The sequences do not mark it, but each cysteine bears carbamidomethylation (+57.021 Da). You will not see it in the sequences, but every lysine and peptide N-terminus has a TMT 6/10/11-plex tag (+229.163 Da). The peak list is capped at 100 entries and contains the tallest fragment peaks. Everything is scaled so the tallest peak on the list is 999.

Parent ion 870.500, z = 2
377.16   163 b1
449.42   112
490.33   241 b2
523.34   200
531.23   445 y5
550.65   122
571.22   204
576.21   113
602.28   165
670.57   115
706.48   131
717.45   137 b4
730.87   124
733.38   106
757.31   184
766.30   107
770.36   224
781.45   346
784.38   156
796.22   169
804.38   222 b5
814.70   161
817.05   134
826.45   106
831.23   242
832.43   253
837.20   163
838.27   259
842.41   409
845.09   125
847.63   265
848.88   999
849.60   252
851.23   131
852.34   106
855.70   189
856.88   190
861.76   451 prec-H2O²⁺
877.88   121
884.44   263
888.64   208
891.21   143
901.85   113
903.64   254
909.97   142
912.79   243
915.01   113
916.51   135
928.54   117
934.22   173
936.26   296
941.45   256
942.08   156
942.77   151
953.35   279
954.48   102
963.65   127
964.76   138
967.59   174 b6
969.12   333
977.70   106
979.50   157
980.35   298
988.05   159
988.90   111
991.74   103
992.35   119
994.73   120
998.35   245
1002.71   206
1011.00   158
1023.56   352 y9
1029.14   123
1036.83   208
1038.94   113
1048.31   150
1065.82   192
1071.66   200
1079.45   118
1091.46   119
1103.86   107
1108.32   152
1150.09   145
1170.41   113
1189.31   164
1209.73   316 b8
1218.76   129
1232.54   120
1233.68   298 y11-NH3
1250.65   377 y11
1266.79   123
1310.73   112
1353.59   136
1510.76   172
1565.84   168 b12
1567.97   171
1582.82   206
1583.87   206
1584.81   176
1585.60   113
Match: FIQVSYLESGIVR (almost certain, 99%)
Monoisotopic mass: 1738.9821 Da
Protein: Unconventional myosin-IXb (MYO9B, Q13459)
Species: Homo sapiens
Observed mass: 1738.985 Da

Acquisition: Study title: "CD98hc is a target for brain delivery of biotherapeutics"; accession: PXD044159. The sample material stems from Homo sapiens. Enzyme: trypsin. The measurements used Orbitrap Fusion as the mass spectrometer and CID for fragmentation. Fragment masses are of low resolution, good to about 0.5 m/z.